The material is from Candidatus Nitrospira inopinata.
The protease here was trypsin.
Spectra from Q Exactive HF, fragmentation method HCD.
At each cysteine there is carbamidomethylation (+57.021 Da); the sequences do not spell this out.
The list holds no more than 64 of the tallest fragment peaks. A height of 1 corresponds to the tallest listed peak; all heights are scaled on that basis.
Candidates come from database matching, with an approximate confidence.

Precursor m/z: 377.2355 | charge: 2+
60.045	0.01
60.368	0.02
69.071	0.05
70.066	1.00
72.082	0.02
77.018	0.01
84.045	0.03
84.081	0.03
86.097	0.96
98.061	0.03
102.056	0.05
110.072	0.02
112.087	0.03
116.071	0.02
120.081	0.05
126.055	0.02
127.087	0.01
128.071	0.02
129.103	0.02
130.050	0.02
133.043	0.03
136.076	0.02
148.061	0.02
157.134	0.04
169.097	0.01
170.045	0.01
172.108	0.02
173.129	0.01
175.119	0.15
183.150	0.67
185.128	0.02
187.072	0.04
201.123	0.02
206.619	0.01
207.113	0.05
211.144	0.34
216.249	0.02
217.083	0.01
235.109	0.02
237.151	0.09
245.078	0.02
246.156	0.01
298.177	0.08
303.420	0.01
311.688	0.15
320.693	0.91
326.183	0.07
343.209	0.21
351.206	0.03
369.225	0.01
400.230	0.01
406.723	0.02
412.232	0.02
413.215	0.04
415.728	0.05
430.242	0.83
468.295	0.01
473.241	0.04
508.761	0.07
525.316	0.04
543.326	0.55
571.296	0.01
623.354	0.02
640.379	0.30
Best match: IPLSPAR [0.99]
Calculated monoisotopic mass: 752.4545 Da
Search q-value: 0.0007
Annotated peaks:
60.045	0.01 imm S
60.368	0.02 unknown
69.071	0.05 unknown
70.066	1.00 imm P
72.082	0.02 unknown
77.018	0.01 unknown
84.045	0.03 unknown
84.081	0.03 unknown
86.097	0.96 imm L/I
98.061	0.03 unknown
102.056	0.05 unknown
110.072	0.02 unknown
112.087	0.03 imm R-NH3
116.071	0.02 unknown
120.081	0.05 unknown
126.055	0.02 unknown
127.087	0.01 unknown
128.071	0.02 unknown
129.103	0.02 unknown
130.050	0.02 unknown
133.043	0.03 unknown
136.076	0.02 unknown
148.061	0.02 unknown
157.134	0.04 unknown
169.097	0.01 int(PA)
170.045	0.01 unknown
172.108	0.02 unknown
173.129	0.01 int(LS-CO)
175.119	0.15 y1
183.150	0.67 a2
185.128	0.02 unknown
187.072	0.04 unknown
201.123	0.02 int(LS)
206.619	0.01 y4-H2O++
207.113	0.05 y4-NH3++
211.144	0.34 b2
216.249	0.02 unknown
217.083	0.01 unknown
235.109	0.02 unknown
237.151	0.09 unknown
245.078	0.02 unknown
246.156	0.01 y2
298.177	0.08 int(PLS)
303.420	0.01 unknown
311.688	0.15 y6-H2O++
320.693	0.91 y6++
326.183	0.07 y3-NH3
343.209	0.21 y3
351.206	0.03 unknown
369.225	0.01 unknown
400.230	0.01 unknown
406.723	0.02 unknown
412.232	0.02 y4-H2O
413.215	0.04 y4-NH3
415.728	0.05 unknown
430.242	0.83 y4
468.295	0.01 unknown
473.241	0.04 unknown
508.761	0.07 unknown
525.316	0.04 y5-H2O
543.326	0.55 y5
571.296	0.01 unknown
623.354	0.02 y6-NH3
640.379	0.30 y6